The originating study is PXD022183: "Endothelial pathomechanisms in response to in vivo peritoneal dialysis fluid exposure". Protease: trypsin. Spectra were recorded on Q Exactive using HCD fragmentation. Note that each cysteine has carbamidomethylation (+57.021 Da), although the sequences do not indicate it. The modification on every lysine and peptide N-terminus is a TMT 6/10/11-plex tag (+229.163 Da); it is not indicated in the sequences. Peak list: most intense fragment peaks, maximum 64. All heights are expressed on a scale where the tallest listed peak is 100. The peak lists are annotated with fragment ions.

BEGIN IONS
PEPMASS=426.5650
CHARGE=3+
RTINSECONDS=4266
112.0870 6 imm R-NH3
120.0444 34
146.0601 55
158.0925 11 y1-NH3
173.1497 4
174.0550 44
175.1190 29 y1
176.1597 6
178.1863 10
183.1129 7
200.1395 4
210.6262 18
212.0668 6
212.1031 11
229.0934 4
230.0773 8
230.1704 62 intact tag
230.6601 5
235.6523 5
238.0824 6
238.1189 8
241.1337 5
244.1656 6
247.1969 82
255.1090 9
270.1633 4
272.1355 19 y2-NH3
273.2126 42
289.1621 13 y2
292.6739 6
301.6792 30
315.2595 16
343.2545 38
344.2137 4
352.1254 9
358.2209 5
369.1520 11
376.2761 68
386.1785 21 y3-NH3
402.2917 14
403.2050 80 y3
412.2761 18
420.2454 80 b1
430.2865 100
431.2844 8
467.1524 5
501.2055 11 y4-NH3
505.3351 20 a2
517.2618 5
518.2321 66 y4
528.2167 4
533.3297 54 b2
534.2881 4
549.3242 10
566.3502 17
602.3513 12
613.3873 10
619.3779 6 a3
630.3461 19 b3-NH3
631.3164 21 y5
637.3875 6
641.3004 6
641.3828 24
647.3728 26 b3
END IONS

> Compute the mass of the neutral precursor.
That works out to 1276.673 Da: (m/z − 1.00728) × 3.

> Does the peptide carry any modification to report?
Yes: oxidation to kynurenine on W1.

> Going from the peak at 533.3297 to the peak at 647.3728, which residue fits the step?
Delta = 114.0431; match: asparagine (N) (residue mass 114.0429).

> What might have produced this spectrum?
W(+3.99)INLDNNR
Estimated confidence: fairly high

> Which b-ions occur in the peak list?
b1, b2 and b3.